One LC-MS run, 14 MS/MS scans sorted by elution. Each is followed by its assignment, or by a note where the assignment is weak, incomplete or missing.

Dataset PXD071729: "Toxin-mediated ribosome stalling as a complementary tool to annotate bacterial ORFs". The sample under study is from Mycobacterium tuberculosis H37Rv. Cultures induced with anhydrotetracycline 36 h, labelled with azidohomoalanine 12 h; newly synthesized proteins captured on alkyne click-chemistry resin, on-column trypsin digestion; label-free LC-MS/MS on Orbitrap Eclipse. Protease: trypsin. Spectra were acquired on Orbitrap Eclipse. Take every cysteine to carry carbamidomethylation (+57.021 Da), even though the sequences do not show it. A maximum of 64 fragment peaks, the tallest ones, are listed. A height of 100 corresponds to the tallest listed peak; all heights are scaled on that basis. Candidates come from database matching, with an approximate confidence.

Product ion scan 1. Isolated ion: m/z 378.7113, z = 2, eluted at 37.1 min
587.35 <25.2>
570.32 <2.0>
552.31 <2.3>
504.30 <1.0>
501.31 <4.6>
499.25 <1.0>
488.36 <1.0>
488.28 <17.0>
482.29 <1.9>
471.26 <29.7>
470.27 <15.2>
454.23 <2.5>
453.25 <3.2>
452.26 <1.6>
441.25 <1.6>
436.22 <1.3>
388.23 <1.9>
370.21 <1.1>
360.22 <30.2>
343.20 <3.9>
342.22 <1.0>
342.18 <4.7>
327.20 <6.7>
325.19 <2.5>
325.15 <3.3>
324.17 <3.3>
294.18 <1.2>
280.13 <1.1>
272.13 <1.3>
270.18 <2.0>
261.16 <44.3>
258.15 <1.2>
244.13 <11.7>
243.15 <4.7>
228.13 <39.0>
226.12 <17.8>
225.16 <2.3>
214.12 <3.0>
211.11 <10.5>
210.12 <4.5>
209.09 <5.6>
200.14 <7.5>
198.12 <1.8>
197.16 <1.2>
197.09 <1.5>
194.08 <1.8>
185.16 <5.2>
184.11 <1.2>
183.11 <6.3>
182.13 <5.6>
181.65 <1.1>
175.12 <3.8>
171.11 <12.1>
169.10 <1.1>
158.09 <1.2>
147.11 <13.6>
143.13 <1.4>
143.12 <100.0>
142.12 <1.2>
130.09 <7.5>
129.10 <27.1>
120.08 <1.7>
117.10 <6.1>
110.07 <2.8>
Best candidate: PAGVWAR (prob. 0.85)
Modifications: none; Mass error: +0.2 ppm; Cleavages seen: 4 of 6; Protein's organism: Mycobacterium tuberculosis; Observed mass: 755.408 Da
Fragment matches: [(226.12, "b3"), (175.12, "y1"), (325.19, "b4"), (198.12, "a3"), (158.09, "y1-NH3"), (169.10, "b2"), (370.21, "prec-NH3 2+")]
Apparently also in the isolation window: GLVQVNK, 2+, precursor 379.23. Ions: y1 147.11, b2 171.11, y2 261.16, b3 270.18, y3 360.22, y4 488.28, y5 587.35

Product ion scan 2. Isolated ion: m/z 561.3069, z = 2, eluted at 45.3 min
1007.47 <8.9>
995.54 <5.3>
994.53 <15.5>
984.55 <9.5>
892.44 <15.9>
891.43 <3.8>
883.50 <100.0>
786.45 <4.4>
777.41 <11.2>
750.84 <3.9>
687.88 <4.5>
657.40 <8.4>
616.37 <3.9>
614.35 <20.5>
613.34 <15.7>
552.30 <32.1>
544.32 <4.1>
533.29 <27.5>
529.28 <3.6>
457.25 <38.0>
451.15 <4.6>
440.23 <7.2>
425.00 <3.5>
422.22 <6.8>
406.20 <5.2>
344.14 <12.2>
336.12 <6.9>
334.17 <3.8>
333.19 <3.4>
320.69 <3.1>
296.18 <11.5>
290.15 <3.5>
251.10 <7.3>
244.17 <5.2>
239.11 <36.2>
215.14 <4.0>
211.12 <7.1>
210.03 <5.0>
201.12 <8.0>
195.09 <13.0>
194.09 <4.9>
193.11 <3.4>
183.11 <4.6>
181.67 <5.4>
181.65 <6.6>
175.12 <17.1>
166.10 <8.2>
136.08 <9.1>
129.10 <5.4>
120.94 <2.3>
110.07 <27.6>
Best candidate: HTPEIAQGLR (prob. 0.99)
Modifications: none; Mass error: +0.3 ppm; Cleavages seen: 6 of 9; Protein's organism: Mycobacterium tuberculosis; Observed mass: 1120.599 Da
Fragment matches: [(883.50, "y8"), (239.11, "b2"), (552.30, "prec-H2O 2+"), (110.07, "H immonium"), (175.12, "y1"), (984.55, "y9"), (657.40, "y6"), (211.12, "a2"), (786.45, "y7"), (544.32, "y5")]
Apparently also in the isolation window: LDDYGVPANR, 2+, precursor 560.28. Ions: b3 344.14, y4 457.25, y6 613.34, y8 891.43

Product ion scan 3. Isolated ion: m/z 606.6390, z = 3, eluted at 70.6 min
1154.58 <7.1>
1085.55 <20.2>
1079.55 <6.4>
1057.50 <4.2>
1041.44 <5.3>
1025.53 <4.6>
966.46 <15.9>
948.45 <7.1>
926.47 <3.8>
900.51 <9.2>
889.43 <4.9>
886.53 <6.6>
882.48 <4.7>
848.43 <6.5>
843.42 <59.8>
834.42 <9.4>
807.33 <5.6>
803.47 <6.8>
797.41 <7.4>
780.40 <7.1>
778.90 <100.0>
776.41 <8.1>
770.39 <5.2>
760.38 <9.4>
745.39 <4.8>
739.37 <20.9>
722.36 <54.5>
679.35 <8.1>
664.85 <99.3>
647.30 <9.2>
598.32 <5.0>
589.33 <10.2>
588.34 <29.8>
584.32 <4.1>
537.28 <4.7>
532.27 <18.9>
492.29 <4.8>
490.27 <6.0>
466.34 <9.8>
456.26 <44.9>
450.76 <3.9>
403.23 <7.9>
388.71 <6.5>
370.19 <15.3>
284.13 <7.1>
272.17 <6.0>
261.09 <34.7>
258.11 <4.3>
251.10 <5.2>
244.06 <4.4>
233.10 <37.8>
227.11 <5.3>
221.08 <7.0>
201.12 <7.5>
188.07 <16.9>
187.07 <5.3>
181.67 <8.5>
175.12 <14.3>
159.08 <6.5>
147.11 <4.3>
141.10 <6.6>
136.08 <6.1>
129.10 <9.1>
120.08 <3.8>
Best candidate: DAALLEHDTLPADPSPR (prob. 0.90)
Modifications: none; Mass error: -0.2 ppm; Cleavages seen: 7 of 16; Protein's organism: Mycobacterium tuberculosis; Observed mass: 1816.895 Da
Fragment matches: [(843.42, "y16-NH3 2+"), (722.36, "y7-NH3"), (456.26, "y4"), (739.37, "y7"), (966.46, "b9"), (370.19, "y7 2+"), (175.12, "y1"), (948.45, "b9-H2O"), (284.13, "int PAD"), (159.08, "a2"), (1079.55, "b10"), (272.17, "y2"), (187.07, "b2"), (258.11, "b3")]
Apparently also in the isolation window: MEIDSRPVEIDEVER, 3+, precursor 606.30. Ions: b2 261.09, y3 403.23, y4 532.27, y5 647.30, y6 760.38, y7 889.43, b9 1057.50, y9 1085.55

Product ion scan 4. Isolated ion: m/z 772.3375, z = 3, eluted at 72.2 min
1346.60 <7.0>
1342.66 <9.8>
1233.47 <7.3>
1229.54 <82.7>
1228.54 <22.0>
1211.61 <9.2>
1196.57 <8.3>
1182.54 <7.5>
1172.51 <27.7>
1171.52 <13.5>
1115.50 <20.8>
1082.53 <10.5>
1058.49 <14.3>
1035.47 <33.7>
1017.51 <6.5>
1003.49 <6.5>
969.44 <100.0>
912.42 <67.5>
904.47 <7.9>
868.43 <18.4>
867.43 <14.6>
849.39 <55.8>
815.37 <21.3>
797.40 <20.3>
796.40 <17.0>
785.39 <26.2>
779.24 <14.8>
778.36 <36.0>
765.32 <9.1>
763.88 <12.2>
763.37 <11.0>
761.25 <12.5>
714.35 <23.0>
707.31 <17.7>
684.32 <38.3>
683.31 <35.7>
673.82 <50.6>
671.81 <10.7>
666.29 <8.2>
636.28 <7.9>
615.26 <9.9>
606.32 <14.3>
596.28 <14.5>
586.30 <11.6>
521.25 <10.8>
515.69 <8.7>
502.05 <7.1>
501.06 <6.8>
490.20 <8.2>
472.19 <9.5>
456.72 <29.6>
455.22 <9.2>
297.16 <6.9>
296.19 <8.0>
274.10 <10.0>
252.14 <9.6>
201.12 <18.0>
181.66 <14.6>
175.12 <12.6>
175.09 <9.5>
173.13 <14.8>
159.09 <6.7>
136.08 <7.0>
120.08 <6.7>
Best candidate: NDM(ox)DGTEPATANIGPGGDFTYR (prob. 0.90)
Modifications: oxidation on M3; Mass error: +4.3 ppm; Cleavages seen: 8 of 21; Protein's organism: Mycobacterium tuberculosis; Observed mass: 2313.991 Da
Fragment matches: [(969.44, "y9"), (912.42, "y8"), (683.31, "y5-H2O"), (456.72, "y8 2+"), (815.37, "y7"), (779.24, "b7"), (175.12, "y1"), (761.25, "b7-H2O"), (586.30, "y4"), (1082.53, "y10"), (274.10, "int DGT"), (1196.57, "y11"), (1233.47, "b12"), (136.08, "Y immonium"), (120.08, "F immonium")]

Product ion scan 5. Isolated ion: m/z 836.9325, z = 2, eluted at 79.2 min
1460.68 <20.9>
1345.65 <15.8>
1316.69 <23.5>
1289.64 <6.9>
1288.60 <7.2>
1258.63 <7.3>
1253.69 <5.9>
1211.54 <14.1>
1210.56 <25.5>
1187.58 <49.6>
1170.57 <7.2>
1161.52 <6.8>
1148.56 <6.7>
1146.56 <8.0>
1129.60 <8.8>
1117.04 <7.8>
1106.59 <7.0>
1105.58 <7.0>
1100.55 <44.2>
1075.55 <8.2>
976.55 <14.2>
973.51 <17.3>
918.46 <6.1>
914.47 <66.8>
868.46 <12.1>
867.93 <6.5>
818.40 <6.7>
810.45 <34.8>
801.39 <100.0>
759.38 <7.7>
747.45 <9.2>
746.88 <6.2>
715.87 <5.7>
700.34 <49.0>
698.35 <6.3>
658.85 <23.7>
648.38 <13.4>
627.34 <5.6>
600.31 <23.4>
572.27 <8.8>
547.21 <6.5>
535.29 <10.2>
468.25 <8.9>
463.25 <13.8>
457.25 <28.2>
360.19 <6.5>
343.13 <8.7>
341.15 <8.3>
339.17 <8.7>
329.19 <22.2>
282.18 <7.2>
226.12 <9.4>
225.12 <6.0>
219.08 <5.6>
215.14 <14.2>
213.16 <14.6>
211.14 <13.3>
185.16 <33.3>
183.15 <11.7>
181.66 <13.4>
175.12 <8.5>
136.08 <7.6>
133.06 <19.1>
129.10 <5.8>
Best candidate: ELNPNETQVLAM(ox)AVK (prob. 0.90)
Modifications: oxidation on M12; Mass error: +0.2 ppm; Cleavages seen: 6 of 14; Observed mass: 1671.850 Da
Fragment matches: [(658.85, "y12 2+"), (1316.69, "y12"), (215.14, "a2"), (976.55, "y9"), (648.38, "y6"), (535.29, "y5"), (747.45, "y7"), (339.17, "b3-H2O"), (225.12, "b2-H2O"), (129.10, "y1-H2O"), (715.87, "y13 2+")]
Apparently also in the isolation window: IVDGTSWITGADQPGR, 2+, precursor 836.92. Ions: y1 175.12, b2 213.16, y3 329.19, y4 457.25, y7 700.34, y8 801.39, y9 914.47, y10 1100.55, y11 1187.58, y13 1345.65, y14 1460.68

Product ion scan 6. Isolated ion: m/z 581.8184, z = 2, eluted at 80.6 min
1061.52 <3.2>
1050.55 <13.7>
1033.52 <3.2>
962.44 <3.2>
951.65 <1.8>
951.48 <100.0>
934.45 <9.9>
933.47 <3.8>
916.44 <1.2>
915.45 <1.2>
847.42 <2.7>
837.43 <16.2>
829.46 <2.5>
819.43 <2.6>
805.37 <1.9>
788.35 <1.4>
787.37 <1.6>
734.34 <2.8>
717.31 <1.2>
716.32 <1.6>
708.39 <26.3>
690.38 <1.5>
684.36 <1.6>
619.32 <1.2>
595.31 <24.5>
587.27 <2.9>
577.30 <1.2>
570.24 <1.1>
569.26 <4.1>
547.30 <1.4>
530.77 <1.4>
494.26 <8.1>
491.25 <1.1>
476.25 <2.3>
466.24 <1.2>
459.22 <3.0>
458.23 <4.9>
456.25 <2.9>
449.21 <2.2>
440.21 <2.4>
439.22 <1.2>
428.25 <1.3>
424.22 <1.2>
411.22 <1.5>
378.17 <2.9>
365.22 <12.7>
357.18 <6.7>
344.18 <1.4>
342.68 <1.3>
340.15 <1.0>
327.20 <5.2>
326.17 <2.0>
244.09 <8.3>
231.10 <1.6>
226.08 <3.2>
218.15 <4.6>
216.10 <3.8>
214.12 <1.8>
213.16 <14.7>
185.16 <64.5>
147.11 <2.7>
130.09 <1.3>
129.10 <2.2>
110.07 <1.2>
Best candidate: YGLPLVAACAK (prob. 0.90)
Modifications: only the fixed ones; Mass error: +0.5 ppm; Cleavages seen: 4 of 10; Protein's organism: Mycobacterium tuberculosis; Observed mass: 1161.622 Da
Fragment matches: [(218.15, "y2"), (147.11, "y1"), (829.46, "y8"), (129.10, "y1-H2O"), (130.09, "y1-NH3"), (619.32, "y6")]

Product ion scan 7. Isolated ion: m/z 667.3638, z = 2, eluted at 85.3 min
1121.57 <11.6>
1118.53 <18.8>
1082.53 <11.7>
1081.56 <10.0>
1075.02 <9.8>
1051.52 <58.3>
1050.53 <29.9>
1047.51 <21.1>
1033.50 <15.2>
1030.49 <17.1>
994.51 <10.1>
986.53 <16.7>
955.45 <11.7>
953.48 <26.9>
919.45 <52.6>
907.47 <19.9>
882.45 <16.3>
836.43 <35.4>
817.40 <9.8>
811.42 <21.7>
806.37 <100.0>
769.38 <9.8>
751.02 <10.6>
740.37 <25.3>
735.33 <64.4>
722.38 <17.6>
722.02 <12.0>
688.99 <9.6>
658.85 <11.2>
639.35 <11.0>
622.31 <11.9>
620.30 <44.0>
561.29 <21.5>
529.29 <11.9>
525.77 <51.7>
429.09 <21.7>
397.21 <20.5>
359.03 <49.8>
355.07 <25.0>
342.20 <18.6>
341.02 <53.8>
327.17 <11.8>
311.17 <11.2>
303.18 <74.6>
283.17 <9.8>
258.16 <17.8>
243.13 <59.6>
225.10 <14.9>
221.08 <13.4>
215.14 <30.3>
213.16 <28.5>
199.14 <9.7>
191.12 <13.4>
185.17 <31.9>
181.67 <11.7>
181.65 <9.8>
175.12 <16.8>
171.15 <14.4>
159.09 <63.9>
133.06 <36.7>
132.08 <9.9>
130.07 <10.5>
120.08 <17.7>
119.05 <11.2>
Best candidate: LVAPGGVFLEM(ox)GK (prob. 0.90)
Modifications: oxidation on M11; Mass error: +1.4 ppm; Cleavages seen: 4 of 12; Protein's organism: Mycobacterium tuberculosis; Observed mass: 1332.713 Da
Fragment matches: [(525.77, "y10 2+"), (185.17, "a2"), (1050.53, "y10"), (213.16, "b2"), (953.48, "y9"), (740.37, "y6"), (561.29, "y11 2+"), (120.08, "F immonium"), (1033.50, "y10-NH3"), (529.29, "y11-CH4SO 2+"), (1121.57, "y11"), (658.85, "prec-NH3 2+")]
Apparently also in the isolation window: LEVVDPSAAAQLADTTDQR, 3+, precursor 667.34. Ions: y1 175.12, b2 243.13, y2 303.18, b3 342.20, y5 620.30, y6 735.33, y7 806.37, b8 811.42, y9 1047.51, b11 1081.56

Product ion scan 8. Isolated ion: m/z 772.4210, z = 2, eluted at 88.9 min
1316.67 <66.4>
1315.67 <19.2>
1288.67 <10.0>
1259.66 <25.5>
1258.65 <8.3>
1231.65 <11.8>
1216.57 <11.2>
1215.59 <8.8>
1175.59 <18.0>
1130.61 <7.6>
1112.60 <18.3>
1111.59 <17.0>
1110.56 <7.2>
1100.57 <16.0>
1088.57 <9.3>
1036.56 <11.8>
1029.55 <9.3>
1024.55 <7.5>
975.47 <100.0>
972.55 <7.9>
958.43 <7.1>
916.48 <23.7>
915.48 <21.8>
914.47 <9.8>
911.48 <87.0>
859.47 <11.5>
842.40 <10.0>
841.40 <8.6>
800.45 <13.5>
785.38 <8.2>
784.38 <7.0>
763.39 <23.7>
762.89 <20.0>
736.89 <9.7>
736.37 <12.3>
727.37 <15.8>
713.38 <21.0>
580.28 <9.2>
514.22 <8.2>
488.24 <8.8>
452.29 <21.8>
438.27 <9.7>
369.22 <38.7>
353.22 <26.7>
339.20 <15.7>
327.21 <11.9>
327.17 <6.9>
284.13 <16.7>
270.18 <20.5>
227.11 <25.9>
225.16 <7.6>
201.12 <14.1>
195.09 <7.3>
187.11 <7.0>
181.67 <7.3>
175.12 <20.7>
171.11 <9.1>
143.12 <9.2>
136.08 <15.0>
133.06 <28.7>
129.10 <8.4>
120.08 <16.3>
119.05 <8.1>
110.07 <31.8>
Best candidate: LGVVSIPTNM(ox)PMIR (prob. 0.60); LGVVSIPTNMPM(ox)IR (prob. 0.30)
These differ only in where the modification sits.
Protein's organism: Mycobacterium tuberculosis; Observed mass: 1542.827 Da
Fragment matches (top candidate): [(975.47, "y8"), (911.48, "y8-CH4SO"), (713.38, "y6-CH4SO"), (175.12, "y1"), (270.18, "b3"), (1112.60, "y10-CH4SO M+1"), (1175.59, "y10"), (1111.59, "y10-CH4SO"), (438.27, "b5-H2O"), (1088.57, "y9"), (143.12, "a2"), (171.11, "b2"), (488.24, "y8 2+")]
Apparently also in the isolation window: GIRPLFDDITEGHA, 2+, precursor 770.89. Ions: y2 227.11, y3 284.13, b3 327.21, y5 514.22, b8 914.47

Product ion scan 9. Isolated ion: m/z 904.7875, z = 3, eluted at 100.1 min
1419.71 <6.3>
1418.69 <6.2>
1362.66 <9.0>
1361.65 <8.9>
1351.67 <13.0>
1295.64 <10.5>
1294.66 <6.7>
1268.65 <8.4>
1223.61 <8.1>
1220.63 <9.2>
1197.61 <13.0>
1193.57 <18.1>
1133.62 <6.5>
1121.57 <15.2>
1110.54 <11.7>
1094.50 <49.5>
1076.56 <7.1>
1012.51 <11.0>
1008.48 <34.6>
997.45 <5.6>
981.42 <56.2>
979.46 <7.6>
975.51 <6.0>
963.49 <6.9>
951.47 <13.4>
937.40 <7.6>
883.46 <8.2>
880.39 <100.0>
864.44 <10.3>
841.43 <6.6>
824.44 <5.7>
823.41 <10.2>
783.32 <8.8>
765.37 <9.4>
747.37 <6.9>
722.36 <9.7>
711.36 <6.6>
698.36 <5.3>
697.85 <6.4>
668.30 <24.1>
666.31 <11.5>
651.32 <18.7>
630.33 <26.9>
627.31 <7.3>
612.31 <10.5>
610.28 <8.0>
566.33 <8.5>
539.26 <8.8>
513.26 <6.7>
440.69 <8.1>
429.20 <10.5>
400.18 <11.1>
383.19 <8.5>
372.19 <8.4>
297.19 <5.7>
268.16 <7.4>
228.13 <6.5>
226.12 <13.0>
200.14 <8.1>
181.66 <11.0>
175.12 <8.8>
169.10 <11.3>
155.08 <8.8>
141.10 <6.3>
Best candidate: AGDGVINPDGTLLAGPAVLTPDEYNSR (prob. 0.99)
Modifications: none; Mass error: +0.2 ppm; Cleavages seen: 16 of 26; Protein's organism: Mycobacterium tuberculosis; Observed mass: 2711.341 Da
Fragment matches: [(880.39, "y7"), (981.42, "y8"), (1094.50, "y9"), (668.30, "y5"), (1193.57, "y10"), (226.12, "int AGP"), (1351.67, "b15"), (1197.61, "y23-H2O 2+"), (1110.54, "b12"), (169.10, "int PA"), (400.18, "b5"), (1362.66, "y12 M+1"), (1361.65, "y12"), (539.26, "y4"), (783.32, "y6"), (155.08, "int GP"), (175.12, "y1"), (372.19, "a5"), (1223.61, "b13"), (440.69, "y7 2+"), (200.14, "int IN-CO"), (610.28, "b7-NH3"), (268.16, "int PAV"), (627.31, "b7"), (513.26, "b6"), (1294.66, "b14"), (228.13, "int IN"), (1419.71, "y13 M+1"), (141.10, "int PA-CO"), (1418.69, "y13"), (997.45, "b11")]

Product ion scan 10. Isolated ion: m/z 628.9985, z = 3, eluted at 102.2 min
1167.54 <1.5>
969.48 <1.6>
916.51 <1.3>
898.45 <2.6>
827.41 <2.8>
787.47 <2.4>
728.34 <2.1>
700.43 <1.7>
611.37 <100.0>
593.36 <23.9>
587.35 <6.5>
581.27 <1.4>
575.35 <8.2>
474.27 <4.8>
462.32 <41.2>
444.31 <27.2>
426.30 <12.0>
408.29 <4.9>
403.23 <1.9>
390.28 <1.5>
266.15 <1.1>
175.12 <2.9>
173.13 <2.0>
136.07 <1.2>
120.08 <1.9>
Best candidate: NSEHLFVAAESLIAIDR (prob. 0.90)
Modifications: none; Mass error: -0.2 ppm; Cleavages seen: 11 of 16; Protein's organism: Mycobacterium tuberculosis; Observed mass: 1883.974 Da
Fragment matches: [(587.35, "y5"), (474.27, "y4"), (175.12, "y1"), (827.41, "b7"), (898.45, "b8"), (787.47, "y7"), (728.34, "b6"), (120.08, "F immonium"), (403.23, "y3"), (700.43, "y6"), (969.48, "b9"), (1167.54, "b11-H2O"), (581.27, "b5"), (916.51, "y8")]

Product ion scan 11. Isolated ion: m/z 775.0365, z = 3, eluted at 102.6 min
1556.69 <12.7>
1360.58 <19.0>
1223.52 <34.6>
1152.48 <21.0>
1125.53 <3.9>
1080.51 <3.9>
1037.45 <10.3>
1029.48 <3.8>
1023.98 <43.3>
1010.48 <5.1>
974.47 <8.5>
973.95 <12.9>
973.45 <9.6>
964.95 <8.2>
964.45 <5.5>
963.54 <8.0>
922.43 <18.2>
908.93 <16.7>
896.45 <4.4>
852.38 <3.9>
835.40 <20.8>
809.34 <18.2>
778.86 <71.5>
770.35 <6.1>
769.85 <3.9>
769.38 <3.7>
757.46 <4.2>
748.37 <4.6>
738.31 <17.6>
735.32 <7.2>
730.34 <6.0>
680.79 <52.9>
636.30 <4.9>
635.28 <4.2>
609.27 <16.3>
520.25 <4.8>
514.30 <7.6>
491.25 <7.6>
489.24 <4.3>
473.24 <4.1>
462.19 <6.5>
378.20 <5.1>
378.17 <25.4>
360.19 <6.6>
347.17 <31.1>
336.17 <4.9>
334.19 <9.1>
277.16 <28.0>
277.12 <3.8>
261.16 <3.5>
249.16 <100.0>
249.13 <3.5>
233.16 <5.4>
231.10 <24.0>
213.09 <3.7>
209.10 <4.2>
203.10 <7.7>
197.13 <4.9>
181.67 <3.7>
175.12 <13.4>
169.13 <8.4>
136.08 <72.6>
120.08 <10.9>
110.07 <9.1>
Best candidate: YLTEFLPVHADDLAEFDGDR (prob. 0.99)
Modifications: none; Mass error: +3.1 ppm; Cleavages seen: 17 of 19; Protein's organism: Mycobacterium tuberculosis; Observed mass: 2322.088 Da
Fragment matches: [(249.16, "a2"), (136.08, "Y immonium"), (778.86, "y14 2+"), (680.79, "y12 2+"), (1023.98, "y18 2+"), (1223.52, "y11"), (347.17, "y3"), (277.16, "b2"), (378.17, "int TEF"), (231.10, "int TE"), (1152.48, "y10"), (835.40, "y15 2+"), (1360.58, "y12"), (922.43, "y8"), (809.34, "y7"), (738.31, "y6"), (908.93, "y16 2+"), (609.27, "y5"), (175.12, "y1"), (973.95, "y17 2+ M+1"), (1556.69, "y14"), (120.08, "F immonium"), (1037.45, "y9"), (973.45, "y17 2+"), (334.19, "int PVH"), (110.07, "H immonium"), (169.13, "int PV-CO"), (964.95, "y17-NH3 2+"), (203.10, "int TE-CO"), (491.25, "int LTEF"), (360.19, "b3-H2O"), (462.19, "y4"), (770.35, "y14-H2O 2+ M+1"), (964.45, "y17-H2O 2+"), (233.16, "int FL-CO"), (378.20, "b3"), (636.30, "b5-H2O"), (197.13, "int PV"), (520.25, "int PVHAD"), (489.24, "b4-H2O"), (209.10, "int HA"), (635.28, "int PVHADD"), (1080.51, "y19 2+"), (769.85, "y14-H2O 2+"), (277.12, "int EF"), (213.09, "int TE-H2O"), (261.16, "int FL")]

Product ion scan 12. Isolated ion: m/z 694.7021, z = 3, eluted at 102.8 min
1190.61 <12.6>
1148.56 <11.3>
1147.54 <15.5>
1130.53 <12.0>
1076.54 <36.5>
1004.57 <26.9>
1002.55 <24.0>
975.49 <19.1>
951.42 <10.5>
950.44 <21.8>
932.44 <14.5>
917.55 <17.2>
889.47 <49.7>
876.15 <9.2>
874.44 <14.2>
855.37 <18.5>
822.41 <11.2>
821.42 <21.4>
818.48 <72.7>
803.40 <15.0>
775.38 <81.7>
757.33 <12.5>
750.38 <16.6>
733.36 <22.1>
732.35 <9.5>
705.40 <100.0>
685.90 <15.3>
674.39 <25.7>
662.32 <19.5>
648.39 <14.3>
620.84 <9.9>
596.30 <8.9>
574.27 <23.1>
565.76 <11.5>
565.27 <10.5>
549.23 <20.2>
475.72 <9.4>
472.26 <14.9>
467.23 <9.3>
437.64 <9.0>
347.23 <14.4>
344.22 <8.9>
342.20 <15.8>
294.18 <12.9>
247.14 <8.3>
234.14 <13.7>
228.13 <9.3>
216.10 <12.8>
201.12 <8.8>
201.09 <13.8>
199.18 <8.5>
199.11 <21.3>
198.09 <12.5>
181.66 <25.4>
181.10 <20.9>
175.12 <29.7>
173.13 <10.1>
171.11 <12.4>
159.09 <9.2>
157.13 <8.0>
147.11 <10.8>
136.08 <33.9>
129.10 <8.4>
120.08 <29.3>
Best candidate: QPPQDLAAEQSVLGGMLLSK (prob. 0.99)
Modifications: none; Mass error: +0.9 ppm; Cleavages seen: 9 of 19; Protein's organism: Mycobacterium tuberculosis; Observed mass: 2081.084 Da
Fragment matches: [(705.40, "y7"), (818.48, "y8"), (1004.57, "y10"), (733.36, "b7-NH3"), (821.42, "b8"), (549.23, "b5-NH3"), (662.32, "b6-NH3"), (917.55, "y9"), (750.38, "b7"), (1147.54, "b11-H2O"), (803.40, "b8-H2O"), (932.44, "b9-H2O"), (347.23, "y3"), (234.14, "y2"), (147.11, "y1"), (228.13, "int LGG"), (129.10, "y1-H2O")]

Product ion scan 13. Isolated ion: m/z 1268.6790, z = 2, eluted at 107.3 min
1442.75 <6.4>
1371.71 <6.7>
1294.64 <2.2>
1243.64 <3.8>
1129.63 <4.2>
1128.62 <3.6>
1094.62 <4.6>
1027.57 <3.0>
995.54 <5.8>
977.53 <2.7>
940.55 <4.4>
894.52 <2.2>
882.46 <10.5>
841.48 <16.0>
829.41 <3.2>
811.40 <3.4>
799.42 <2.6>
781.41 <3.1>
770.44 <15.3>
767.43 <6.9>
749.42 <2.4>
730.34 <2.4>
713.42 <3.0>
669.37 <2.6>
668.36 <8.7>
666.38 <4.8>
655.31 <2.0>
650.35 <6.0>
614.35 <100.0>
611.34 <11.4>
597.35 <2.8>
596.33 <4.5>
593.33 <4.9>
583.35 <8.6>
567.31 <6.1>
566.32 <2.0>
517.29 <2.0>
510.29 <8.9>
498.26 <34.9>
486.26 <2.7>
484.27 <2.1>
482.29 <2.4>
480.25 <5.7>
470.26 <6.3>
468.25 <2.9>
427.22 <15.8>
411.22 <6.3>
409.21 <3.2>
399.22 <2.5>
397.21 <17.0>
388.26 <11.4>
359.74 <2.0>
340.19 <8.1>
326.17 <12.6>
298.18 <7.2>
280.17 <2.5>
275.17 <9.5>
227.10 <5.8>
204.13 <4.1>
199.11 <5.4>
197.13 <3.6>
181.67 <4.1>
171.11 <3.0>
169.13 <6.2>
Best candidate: TPVEAIGVDLVAGADTSVAGVPELAGK (prob. 0.99)
Modifications: none; Mass error: +0.1 ppm; Cleavages seen: 23 of 26; Protein's organism: Mycobacterium tuberculosis; Observed mass: 2535.343 Da
Fragment matches: [(614.35, "y6"), (498.26, "b5"), (397.21, "int PVEA"), (841.48, "y9"), (427.22, "b4"), (770.44, "y8"), (326.17, "int PVE"), (611.34, "b6"), (388.26, "y4"), (882.46, "b9"), (275.17, "y3"), (510.29, "int PVEAI"), (668.36, "b7"), (583.35, "a6"), (340.19, "int PEL"), (298.18, "b3"), (767.43, "b8"), (1371.71, "y15"), (1442.75, "y16"), (411.22, "int PELA"), (470.26, "a5"), (169.13, "int PV-CO"), (567.31, "int PVEAIG"), (650.35, "b7-H2O"), (227.10, "int PE"), (995.54, "b10"), (480.25, "b5-H2O"), (199.11, "b2"), (593.33, "b6-H2O"), (1094.62, "b11"), (596.33, "y6-H2O"), (940.55, "y10"), (1129.63, "y12 M+1"), (204.13, "y2"), (1243.64, "y13"), (1128.62, "y12"), (197.13, "int PV"), (409.21, "b4-H2O"), (171.11, "a2"), (713.42, "y7"), (1027.57, "y11"), (468.25, "int PELAG"), (977.53, "b10-H2O"), (280.17, "b3-H2O"), (399.22, "a4"), (749.42, "b8-H2O"), (517.29, "y5")]

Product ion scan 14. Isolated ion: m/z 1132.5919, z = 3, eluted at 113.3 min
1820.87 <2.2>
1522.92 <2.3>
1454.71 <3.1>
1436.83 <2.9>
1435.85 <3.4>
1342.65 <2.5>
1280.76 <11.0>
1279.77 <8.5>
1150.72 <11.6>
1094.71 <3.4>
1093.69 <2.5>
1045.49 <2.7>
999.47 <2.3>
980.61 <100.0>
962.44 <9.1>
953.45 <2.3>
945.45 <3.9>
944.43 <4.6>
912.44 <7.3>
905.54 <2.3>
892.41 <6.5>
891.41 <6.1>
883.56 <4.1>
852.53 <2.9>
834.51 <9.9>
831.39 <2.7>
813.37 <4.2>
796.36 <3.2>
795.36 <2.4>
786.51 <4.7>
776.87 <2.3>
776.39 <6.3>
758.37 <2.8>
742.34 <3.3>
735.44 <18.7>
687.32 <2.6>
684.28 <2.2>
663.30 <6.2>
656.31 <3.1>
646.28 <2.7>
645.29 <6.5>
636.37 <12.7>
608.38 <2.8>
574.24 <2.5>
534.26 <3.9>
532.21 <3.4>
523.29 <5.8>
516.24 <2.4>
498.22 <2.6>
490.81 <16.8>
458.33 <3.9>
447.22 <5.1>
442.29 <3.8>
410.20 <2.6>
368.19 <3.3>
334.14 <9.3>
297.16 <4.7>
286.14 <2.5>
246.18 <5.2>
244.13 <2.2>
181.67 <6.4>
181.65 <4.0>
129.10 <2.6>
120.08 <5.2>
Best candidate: ADFLSELDAPAQAGTESAVSGVEGLPPGSALLVVK (prob. 0.90)
Modifications: none; Mass error: +0.9 ppm; Cleavages seen: 16 of 34; Protein's organism: Mycobacterium tuberculosis; Observed mass: 3394.754 Da
Fragment matches: [(980.61, "y10"), (490.81, "y10 2+"), (1150.72, "y12"), (1280.76, "y13 M+1"), (334.14, "b3"), (962.44, "b9"), (1279.77, "y13"), (645.29, "b6-H2O"), (892.41, "b8 M+1"), (776.39, "b7"), (663.30, "b6"), (891.41, "b8"), (523.29, "int PPGSAL"), (120.08, "F immonium"), (246.18, "y2"), (447.22, "b4"), (786.51, "y8"), (297.16, "int PAQ"), (944.43, "b9-H2O"), (883.56, "y9"), (458.33, "y4"), (534.26, "b5"), (442.29, "y9 2+"), (1435.85, "y15"), (368.19, "int APAQ"), (758.37, "b7-H2O"), (410.20, "int PPGSA"), (129.10, "y1-H2O"), (286.14, "int GVE"), (1093.69, "y11"), (244.13, "int VSG")]